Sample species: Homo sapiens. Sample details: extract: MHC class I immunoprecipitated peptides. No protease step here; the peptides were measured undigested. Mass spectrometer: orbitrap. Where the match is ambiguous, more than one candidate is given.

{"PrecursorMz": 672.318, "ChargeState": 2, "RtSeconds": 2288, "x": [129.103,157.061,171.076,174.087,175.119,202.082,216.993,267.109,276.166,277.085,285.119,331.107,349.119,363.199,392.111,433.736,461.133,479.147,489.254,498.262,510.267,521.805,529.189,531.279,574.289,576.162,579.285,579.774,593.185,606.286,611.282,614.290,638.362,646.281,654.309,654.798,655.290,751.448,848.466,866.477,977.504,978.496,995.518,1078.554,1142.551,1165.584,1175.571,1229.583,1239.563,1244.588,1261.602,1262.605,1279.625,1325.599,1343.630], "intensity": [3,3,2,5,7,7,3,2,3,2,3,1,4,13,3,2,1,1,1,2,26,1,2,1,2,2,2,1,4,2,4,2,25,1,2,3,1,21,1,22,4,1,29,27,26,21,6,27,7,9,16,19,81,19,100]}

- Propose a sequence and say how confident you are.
  NSM[Oxidation]EDIKFSTR
Chance of being right: 0.99

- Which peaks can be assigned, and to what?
  a2 174.087, y1 175.119, b2 202.082, y2 276.166, internal-M[Oxidation]E 277.085, b3-CH4SO 285.119, b3-H2O 331.107, b3 349.119, y3 363.199, internal-M[Oxidation]ED 392.111, y7++ 433.736, b4-NH3 461.133, internal-SM[Oxidation]ED 479.147, y8-H2O++ 489.254, y8++ 498.262, y4 510.267, b5-CH4SO 529.189, b5-NH3 576.162, b5 593.185, y10-H2O++ 606.286, y5 638.362, y6 751.448, y7-H2O 848.466, y7 866.477, y8-H2O 977.504, y8-NH3 978.496, y8 995.518, y9-CH4SO 1078.554, y9 1142.551, y10-CH4SO 1165.584, y10 1229.583, prec 1343.630

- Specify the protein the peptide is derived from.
  Chloride intracellular channel protein 4 (CLIC4, Q9Y696), residues 166 to 176.

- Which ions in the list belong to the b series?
  b2, b3 and b5.

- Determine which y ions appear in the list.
  y1, y2, y3, y4, y5, y6, y7, y8, y9 and y10.